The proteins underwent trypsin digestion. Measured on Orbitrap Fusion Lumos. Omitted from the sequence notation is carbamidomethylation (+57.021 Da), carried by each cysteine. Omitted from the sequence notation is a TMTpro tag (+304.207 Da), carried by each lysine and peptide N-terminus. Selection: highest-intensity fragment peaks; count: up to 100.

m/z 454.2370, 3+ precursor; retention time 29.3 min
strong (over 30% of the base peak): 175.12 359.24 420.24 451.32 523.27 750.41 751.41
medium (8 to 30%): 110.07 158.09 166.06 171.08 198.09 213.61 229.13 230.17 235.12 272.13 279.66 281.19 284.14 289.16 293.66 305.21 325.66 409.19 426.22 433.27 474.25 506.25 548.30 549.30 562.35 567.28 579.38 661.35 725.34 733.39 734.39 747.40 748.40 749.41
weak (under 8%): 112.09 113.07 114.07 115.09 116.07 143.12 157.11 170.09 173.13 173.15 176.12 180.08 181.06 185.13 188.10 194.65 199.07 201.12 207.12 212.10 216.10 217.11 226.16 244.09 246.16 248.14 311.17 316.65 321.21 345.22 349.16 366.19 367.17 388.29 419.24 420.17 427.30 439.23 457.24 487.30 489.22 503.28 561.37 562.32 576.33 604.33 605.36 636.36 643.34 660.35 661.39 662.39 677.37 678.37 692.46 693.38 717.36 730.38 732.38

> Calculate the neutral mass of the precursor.
A neutral mass of 1359.689 Da follows from (m/z − 1.00728) × 3.

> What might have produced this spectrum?
DM[+15.9949]TGLPHNR
Match probability: 99%

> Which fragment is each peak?
ion	m/z
imm H	110.07
imm R-NH3	112.09
y1-H2O	157.11
y1-NH3	158.09
y1	175.12
y3++	213.61
y2-NH3	272.13
y2	289.16
cleaved tag	305.21
internal-PHN	349.16
y3-NH3	409.19
b1	420.24
y3	426.22
b2-CH4SO	503.28
y4-NH3	506.25
y4	523.27
b2	567.28
b3-CH4SO	604.33
y5	636.36
b4-CH4SO	661.35
y6	693.38
b4	725.34

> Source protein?
Arf-GAP domain and FG repeat-containing protein 1 (Agfg1, Q8K2K6), residues 19 to 27.

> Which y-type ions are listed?
y1, y2, y3, y4, y5 and y6.

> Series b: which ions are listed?
b1, b2 and b4.

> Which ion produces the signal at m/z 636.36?
Peak at m/z 636.36, assigned y5: the last 5 residues (LPHNR), charge 1+.